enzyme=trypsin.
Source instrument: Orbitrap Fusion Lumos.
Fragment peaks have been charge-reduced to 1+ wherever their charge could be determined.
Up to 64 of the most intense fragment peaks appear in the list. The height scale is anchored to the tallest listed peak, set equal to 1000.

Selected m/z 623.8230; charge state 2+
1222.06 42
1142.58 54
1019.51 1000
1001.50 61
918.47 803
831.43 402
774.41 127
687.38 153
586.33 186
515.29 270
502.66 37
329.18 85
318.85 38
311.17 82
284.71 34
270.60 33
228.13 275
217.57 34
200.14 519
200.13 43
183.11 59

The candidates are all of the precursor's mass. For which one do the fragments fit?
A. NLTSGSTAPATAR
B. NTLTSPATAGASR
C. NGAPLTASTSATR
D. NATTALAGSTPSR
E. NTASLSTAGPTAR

Choice A (NLTSGSTAPATAR).

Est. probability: 0.99
Ions assigned:
a2	200.14
b2	228.13
b3-18	311.17
b3	329.18
y5	515.29
y6	586.33
y7	687.38
y8	774.41
y9	831.43
y10	918.47
y11	1019.51